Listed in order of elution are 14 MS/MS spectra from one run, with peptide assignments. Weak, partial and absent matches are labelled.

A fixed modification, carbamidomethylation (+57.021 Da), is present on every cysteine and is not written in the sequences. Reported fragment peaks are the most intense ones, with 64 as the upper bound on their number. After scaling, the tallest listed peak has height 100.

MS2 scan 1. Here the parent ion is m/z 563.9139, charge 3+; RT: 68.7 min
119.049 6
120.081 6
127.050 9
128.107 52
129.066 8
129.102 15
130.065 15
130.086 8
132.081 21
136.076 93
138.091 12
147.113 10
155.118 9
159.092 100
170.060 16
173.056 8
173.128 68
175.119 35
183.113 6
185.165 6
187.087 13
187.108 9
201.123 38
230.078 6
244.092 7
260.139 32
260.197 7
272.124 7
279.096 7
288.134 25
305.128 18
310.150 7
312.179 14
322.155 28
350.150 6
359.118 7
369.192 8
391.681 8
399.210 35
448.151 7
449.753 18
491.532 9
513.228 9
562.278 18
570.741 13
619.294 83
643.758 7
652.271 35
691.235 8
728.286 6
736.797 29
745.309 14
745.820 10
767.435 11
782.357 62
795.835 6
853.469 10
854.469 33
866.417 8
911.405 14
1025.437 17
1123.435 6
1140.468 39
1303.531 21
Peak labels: Imm-W (159.092); Imm-Y (136.076); y5 (619.294); a2 (173.128); y6 (782.357); y9 (1140.468); b2 (201.123); y10++ (652.271); y3 (399.210); y1 (175.119); int(TW-CO) (260.139); y11-NH3++ (736.797); int(WY-CO) (322.155); int(TW) (288.134); y10 (1303.531); y4 (562.278); y8 (1025.437); y11++ (745.309); y2 (312.179); y7 (911.405); y9++ (570.741); y8++ (513.228); b3-H2O (369.192); y6++ (391.681); int(DNE) (359.118); y10-NH3++ (643.758); y5++ (310.150); int(NE) (244.092); int(YD) (279.096); y9-NH3 (1123.435); int(WY) (350.150); int(DN) (230.078); b2-H2O (183.113); y12++ (795.835)
Putative peptide: VTWYDNEYGYSHR [very high]
Monoisotopic mass: 1688.7219 Da
Backbone bonds with an ion: 12 of 12
Order taken from the database: none

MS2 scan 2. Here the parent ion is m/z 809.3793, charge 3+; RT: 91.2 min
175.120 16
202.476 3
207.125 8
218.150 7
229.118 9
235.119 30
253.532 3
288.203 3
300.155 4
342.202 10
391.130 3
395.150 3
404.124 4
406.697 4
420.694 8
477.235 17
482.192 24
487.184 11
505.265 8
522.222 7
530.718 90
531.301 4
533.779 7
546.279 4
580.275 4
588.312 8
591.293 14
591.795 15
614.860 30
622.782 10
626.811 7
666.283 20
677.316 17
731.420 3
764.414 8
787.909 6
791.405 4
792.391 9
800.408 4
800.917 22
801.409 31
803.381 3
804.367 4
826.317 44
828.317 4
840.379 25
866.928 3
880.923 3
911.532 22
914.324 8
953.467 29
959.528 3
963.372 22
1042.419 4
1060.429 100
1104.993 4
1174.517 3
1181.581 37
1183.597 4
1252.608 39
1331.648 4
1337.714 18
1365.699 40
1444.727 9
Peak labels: y1 (175.120); y11++ (588.312); precursor-NH3+++ (803.381)
Putative peptide: FDASGNHVMSFGTKGSGEGRLDR via the M+1 peak [very low]; DHMTQLQEGACQDPLLDAVQR via the M+1 peak [very low]

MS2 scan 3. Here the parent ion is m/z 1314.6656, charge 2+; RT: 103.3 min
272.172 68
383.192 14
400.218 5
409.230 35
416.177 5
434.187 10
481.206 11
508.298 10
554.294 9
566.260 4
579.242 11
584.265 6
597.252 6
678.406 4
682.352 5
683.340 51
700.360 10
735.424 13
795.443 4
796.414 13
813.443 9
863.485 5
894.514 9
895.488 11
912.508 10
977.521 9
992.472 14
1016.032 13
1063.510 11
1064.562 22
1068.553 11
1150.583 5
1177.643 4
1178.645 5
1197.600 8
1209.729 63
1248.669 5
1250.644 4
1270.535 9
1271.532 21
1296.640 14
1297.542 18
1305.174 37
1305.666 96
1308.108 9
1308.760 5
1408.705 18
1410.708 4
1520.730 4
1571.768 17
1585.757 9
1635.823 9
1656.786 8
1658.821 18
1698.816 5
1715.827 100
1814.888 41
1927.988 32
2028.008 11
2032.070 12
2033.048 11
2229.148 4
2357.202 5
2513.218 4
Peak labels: y16 (1715.827); precursor-NH3++ (1305.666); y2 (272.172); b7-NH3 (683.340); y17 (1814.888); precursor-H2O++ (1305.174); y3 (409.230); y18 (1927.988); y10 (1064.562); y13 (1408.705); y15 (1658.821); y14 (1571.768); b4-NH3 (383.192); y7 (735.424); b8-NH3 (796.414); b9-NH3 (895.488); b7 (700.360); b9 (912.508); y4 (508.298); b8 (813.443); y9 (977.521); b9-H2O (894.514); b6-NH3 (584.265); y12 (1248.669); y16-NH3 (1698.816); b4 (400.218); b7-H2O (682.352); y11 M+1 (1178.645); y8 (863.485); y6 (678.406); y11 (1177.643); b8-H2O (795.443)
Putative peptide: QSLASNVLVGSYCALSNQGGLVHPR via the M+1 peak [high]
Monoisotopic mass: 2626.3286 Da
Backbone bonds with an ion: 17 of 24
Order taken from the database: Q1-A4, S5-V7, G20-L21, P24-R25

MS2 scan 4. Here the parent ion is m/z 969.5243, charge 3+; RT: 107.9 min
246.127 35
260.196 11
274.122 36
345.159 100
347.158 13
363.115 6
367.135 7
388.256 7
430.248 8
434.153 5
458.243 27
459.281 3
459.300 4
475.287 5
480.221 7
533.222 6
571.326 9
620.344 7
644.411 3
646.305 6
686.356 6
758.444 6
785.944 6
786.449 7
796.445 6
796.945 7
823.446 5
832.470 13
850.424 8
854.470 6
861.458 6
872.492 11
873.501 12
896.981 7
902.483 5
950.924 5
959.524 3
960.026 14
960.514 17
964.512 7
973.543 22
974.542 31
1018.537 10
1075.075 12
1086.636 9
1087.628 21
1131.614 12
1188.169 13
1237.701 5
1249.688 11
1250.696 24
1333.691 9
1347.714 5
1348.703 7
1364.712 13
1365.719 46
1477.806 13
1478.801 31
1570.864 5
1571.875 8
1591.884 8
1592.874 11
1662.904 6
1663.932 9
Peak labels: y17 M+1 (1571.875); b4 (480.221); y17++ M+1 (786.449); b3 (367.135); y17++ (785.944); y5 (475.287); y17 (1570.864)
Putative peptide: DNHIKPGDTLIEPTSGNTGIALALASAVK via the M+3 peak [low]

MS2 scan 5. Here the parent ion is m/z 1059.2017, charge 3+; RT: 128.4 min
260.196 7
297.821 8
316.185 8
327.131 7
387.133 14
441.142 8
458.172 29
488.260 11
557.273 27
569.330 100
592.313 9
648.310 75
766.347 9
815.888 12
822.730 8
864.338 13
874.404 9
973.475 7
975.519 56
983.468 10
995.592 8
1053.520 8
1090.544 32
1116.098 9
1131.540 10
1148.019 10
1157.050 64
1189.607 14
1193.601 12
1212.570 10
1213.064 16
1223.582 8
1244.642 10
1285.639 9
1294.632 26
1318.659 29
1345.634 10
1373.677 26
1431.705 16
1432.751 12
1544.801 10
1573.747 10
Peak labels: b5 (648.310); y8 (975.519); y9 (1090.544); y11 (1318.659); b10-H2O++ (557.273); b12 (1373.677); y10 (1189.607); b14++ (815.888); y8++ (488.260); b10 (1131.540); b11 (1244.642); y13 (1544.801); b7 (874.404); b8 (973.475); y2 (260.196)
Putative peptide: RDNYVPEVSALEQELIEVDPETKEMLK via the M+1 peak [high]
Monoisotopic mass: 3173.5802 Da
Backbone bonds with an ion: 12 of 26
Order taken from the database: R1-V5, P6-E7, S9-A10, Q13-E14, P20-M25, L26-K27

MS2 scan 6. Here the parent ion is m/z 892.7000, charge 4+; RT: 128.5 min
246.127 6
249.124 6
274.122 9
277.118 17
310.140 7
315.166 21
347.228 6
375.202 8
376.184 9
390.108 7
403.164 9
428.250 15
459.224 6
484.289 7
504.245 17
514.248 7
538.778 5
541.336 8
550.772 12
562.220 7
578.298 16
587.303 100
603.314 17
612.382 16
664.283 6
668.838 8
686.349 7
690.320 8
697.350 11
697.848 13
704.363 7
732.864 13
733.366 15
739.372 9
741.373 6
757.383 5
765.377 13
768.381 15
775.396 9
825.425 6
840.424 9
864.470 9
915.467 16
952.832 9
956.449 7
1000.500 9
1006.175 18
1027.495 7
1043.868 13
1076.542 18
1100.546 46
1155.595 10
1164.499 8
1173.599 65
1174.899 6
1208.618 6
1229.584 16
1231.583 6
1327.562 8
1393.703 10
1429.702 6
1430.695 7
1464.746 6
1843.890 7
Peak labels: y9 (1100.546); b3 (315.166); y10 (1229.584); b6 (612.382); b4 (428.250); y9++ (550.772); y7 (840.424); y6 (739.372); b5 (541.336); y12 M+1 (1430.695); y12 (1429.702)
Putative peptide: NSLLIAPMPTASTAQILGNNESIEPYTSNIYSR via the M+2 peak [very low]; NSLLIAPMPTASTAQILGN(+0.98)NESIEPYTSNIYSR via the M+1 peak [very low]; NSLLIAPMPTASTAQILGNN(+0.98)ESIEPYTSNIYSR via the M+1 peak [very low]; NSLLIAPMPTASTAQ(+0.98)ILGNNESIEPYTSNIYSR via the M+1 peak [very low]

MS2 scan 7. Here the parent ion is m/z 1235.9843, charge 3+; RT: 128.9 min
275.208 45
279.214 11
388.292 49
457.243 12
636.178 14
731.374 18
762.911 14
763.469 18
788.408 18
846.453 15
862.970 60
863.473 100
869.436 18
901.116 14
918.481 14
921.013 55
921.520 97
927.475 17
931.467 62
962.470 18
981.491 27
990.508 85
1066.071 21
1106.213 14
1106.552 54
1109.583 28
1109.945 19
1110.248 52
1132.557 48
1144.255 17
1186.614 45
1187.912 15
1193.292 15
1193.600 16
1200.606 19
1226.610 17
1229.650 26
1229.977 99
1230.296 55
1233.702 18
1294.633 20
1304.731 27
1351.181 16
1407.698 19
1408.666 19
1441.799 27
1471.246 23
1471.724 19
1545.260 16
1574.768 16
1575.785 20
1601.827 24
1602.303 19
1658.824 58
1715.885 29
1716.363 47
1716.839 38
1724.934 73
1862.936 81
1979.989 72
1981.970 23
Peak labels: y14++ M+1 (863.473); precursor-NH3+++ M+1 (1229.977); b18++ (990.508); y14 (1724.934); b18 (1979.989); y14++ (862.970); b29++ (1658.824); y3 (388.292); y2 (275.208); b18-H2O++ (981.491); y12 (1441.799); y11 (1304.731); precursor-NH3+++ (1229.650); b26++ (1471.246); b21++ (1200.606); b16++ (869.436); y10 (1233.702); y6 (763.469); b14++ (731.374); b12-NH3 (1226.610); y15-H2O++ (918.481)
Putative peptide: YVDQGGNKRPGAFAIYLEPWHADILEFLDLKK via the M+2 peak [high]
Monoisotopic mass: 3702.9199 Da
Backbone bonds with an ion: 9 of 31
Order taken from the database: Y1-A14, I15-Y16, L17-E18, P19-W20, D23-E26, F27-D29

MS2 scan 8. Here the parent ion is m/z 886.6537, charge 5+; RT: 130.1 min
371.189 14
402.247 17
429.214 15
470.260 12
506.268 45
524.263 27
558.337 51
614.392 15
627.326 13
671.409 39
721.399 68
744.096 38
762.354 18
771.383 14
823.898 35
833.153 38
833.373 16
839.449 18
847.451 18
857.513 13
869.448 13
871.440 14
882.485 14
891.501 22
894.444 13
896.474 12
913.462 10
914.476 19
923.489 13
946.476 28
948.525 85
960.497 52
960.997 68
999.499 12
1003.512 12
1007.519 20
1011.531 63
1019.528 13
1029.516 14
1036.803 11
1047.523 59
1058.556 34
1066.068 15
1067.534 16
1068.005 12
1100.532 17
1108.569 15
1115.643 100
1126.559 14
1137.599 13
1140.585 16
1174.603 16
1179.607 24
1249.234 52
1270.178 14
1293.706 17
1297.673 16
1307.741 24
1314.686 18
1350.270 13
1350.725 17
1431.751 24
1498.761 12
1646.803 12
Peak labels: y9 (948.525); b16++ M+1 (960.997); y6 (721.399); b16++ (960.497); y5 (558.337); b18++ (1058.556); b10 (1179.607); y14 (1431.751); y8 (891.501); b8 (1007.519); b14++ (839.449); y3 (402.247); y31+++ (1140.585); b22++ (1297.673); b20-H2O++ (1174.603); b9 (1108.569); b7 (894.444); int(VEIQ) (470.260)
Putative peptide: RVLYACMLTAKPCLLEPVYSVEIQCPESAVGGIYGVLNR via the M+3 peak [moderate]; RVLYACMLTAKPCLLEPVYSVEIQ(+0.98)CPESAVGGIYGVLNR via the M+2 peak [very low]

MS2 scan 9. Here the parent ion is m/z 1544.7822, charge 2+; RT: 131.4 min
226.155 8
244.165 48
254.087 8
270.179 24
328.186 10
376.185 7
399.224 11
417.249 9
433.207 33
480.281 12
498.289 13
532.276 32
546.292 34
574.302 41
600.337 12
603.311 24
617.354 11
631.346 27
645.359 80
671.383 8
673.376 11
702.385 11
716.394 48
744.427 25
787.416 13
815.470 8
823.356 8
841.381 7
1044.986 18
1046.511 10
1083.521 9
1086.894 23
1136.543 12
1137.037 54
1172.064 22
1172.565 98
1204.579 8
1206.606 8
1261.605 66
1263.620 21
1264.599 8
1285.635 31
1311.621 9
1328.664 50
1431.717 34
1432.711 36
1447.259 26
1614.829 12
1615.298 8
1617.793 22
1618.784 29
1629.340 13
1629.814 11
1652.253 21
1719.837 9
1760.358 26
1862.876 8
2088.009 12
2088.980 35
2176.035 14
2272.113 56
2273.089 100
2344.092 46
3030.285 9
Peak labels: y22 (2273.089); y23++ (1172.565); b6 (645.359); y12 (1261.605); y22++ (1137.037); y2 (244.165); y23 (2344.092); y5 (574.302); y14 M+1 (1432.711); y20 (2088.980); y14 (1431.717); int(DFVA) (433.207); y15 M+1 (1618.784); b7 (744.427); b3 (270.179); y15 (1617.793); y20++ (1044.986); y21 (2176.035); b5 (498.289); y7 (787.416); b5-H2O (480.281); int(AVLD) (399.224); y6 (673.376); y9 (1046.511); int(VLD) (328.186); y18 (1862.876); y11 (1204.579); b8 (815.470); y2-H2O (226.155); int(LDF) (376.185)
Putative peptide: VAVLDFVAPSPQ(+0.98)GSTWGIGGTCVNVGCIPK via the M+1 peak [low]; VAVLDFVAPSPQGSTWGIGGTCVNVGCIPK via the M+2 peak [very low]

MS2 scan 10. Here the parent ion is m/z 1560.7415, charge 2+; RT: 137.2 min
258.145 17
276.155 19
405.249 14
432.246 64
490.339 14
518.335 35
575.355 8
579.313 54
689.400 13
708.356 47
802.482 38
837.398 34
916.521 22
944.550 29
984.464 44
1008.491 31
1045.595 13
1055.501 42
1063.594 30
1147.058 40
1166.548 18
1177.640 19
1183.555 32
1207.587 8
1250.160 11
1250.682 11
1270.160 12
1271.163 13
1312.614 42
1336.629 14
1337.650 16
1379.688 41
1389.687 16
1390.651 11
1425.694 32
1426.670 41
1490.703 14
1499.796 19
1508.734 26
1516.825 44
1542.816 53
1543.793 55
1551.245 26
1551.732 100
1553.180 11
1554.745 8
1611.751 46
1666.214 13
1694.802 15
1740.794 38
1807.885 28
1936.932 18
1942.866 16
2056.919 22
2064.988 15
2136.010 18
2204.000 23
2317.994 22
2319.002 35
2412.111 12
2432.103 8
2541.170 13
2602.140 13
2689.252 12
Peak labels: precursor-NH3++ (1551.732); y4 (432.246); y5 (579.313); y6 (708.356); y14 (1611.751); y8 (984.464); y9 (1055.501); y11 (1312.614); b12 (1379.688); y15 (1740.794); b7 (802.482); b4 (518.335); y20 M+1 (2319.002); y7 (837.398); y10 (1183.555); y12 (1425.694); b9 (1063.594); b16 (1807.885); precursor-H2O++ (1551.245); b13 (1508.734); y19 (2204.000); y18 (2056.919); y20 (2317.994); b8 (916.521); y2 (276.155); b10 (1177.640); b19 (2136.010); b17 (1936.932); y10-NH3 (1166.548); y2-H2O (258.145); y17 (1942.866); b18 (2064.988); b15 (1694.802); b3 (405.249); a4 (490.339); b13-H2O (1490.703); b9-H2O (1045.595); b22 (2541.170); b6 (689.400); y23 (2602.140); b21 (2412.111); y13 (1554.745); b5 (575.355)
Putative peptide: KLYIGNLNFNSDEGEIEQAFEEFGVEK via the M+1 peak [very high]
Monoisotopic mass: 3118.4771 Da
Backbone bonds with an ion: 21 of 26
Order taken from the database: K1-Y3, S11-D12, G24-V25, E26-K27

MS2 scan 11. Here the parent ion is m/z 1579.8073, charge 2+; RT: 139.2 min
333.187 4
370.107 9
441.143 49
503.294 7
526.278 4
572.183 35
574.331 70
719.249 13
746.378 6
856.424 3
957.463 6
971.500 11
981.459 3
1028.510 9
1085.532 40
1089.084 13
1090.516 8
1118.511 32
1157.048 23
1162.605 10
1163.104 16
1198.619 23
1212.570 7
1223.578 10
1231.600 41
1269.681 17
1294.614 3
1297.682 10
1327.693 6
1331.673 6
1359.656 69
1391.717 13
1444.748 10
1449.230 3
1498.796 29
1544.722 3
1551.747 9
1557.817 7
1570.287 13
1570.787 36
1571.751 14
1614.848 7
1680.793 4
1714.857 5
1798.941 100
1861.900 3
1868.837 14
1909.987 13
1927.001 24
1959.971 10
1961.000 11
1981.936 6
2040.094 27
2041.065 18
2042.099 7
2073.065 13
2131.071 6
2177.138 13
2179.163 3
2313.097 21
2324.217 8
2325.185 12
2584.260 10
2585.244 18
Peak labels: y19 (1798.941); y6 (574.331); b11 (1359.656); b10 (1231.600); y12 (1085.532); precursor-NH3++ (1570.787); b9 (1118.511); y21 (2040.094); y20 (1927.001); y13 (1198.619); b24 M+1 (2585.244); y25++ (1269.681); y23++ M+1 (1163.104); y27++ (1391.717); y20-NH3 (1909.987); precursor-H2O++ (1570.287); b18 (2073.065); y22++ (1089.084); y22 (2177.138); y10 (971.500); b17 (1959.971); y15 (1444.748); y14 (1297.682); y23++ (1162.605); b24 (2584.260); y11 (1028.510); a9 (1090.516); y23 (2324.217); y17 (1614.848); y16 (1557.817); y5 (503.294); y8 (746.378); int(FHLQ) (526.278); y3 (333.187); y28++ (1449.230); b8 (981.459); y9-H2O (856.424)
Putative peptide: FLDEDTIFHLQPSGLFVIGGPQGDAGLTGR via the M+1 peak [very high]
Monoisotopic mass: 3156.5880 Da
Backbone bonds with an ion: 20 of 29
Order taken from the database: F1-L2, E4-D5, T6-I7, P12-S13, P21-Q22, G23-D24, G26-L27, T28-R30

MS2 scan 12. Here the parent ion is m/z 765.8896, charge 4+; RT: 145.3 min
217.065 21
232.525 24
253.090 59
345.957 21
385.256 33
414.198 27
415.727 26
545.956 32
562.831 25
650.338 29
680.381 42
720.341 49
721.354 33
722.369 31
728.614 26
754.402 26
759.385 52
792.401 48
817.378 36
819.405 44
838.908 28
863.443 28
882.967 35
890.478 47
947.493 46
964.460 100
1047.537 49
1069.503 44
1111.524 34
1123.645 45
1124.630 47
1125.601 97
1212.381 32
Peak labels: y18++ (964.460); y8 (792.401); b12++ (680.381); b14+++ (545.956); y6 (650.338); y9 (863.443)
Putative peptide: DIKEKLAYVALDFEQEMATAAASSSLEK via the M+2 peak [low]

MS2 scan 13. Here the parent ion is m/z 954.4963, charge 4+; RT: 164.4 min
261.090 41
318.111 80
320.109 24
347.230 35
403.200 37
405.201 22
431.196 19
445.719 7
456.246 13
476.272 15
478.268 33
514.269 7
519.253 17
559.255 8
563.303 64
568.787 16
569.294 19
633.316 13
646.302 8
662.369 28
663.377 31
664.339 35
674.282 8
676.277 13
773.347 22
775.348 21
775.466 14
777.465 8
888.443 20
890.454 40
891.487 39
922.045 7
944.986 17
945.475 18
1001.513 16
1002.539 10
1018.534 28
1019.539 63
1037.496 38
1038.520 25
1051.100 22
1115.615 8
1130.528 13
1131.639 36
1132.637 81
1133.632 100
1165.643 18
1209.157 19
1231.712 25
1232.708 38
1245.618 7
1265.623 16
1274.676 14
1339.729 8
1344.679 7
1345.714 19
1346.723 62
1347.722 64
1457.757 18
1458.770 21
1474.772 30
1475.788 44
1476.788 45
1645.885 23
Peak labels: b10 (1037.496); b7 (664.339); y4 (478.268); b11++ M+1 (569.294); y22++ (1209.157); y21++ (1165.643); b10++ (519.253); b11++ (568.787); b12 (1265.623); y7 (775.466); y23++ (1274.676); b12++ (633.316); b9++ (445.719); y17++ (922.045)
Putative peptide: AAIHAEAPEFVEMSTEQEILETGIKVVDLLAPYAK via the M+2 peak [high]
Monoisotopic mass: 3811.9594 Da
Backbone bonds with an ion: 10 of 34
Order taken from the database: A1-A7, P8-E9, T15-E18, I19-D28, L29-A31, P32-K35

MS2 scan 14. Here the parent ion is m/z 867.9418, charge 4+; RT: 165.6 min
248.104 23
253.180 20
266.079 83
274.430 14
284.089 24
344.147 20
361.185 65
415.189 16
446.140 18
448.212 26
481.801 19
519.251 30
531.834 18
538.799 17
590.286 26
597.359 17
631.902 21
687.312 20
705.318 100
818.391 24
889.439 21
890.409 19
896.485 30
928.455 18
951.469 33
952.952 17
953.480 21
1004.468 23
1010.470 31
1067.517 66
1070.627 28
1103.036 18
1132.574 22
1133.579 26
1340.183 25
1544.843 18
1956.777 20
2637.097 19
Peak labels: y7 (705.318); y3 (361.185); y19++ (1010.470); y5 (519.251); y6 (590.286); y4 (448.212); y8 (818.391); y10 (1004.468); y9 (889.439); y7-H2O (687.312); y18++ (952.952)
Putative peptide: NPPILLLDEATSALDTESEKVVQDALDAASEGR via the M+1 peak [high]
Monoisotopic mass: 3466.7315 Da
Backbone bonds with an ion: 10 of 32
Order taken from the database: N1-L14, T16-Q23, E31-R33

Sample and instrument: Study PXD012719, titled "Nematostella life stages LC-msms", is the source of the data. organism=Nematostella vectensis. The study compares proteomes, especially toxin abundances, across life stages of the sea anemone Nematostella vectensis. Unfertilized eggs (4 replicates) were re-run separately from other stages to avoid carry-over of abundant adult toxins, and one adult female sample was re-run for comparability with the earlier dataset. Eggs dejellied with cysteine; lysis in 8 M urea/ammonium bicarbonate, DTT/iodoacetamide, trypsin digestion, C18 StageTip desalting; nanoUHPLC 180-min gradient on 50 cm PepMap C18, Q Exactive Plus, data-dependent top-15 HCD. Protein digestion was performed with trypsin. Note that fragmentation was by HCD.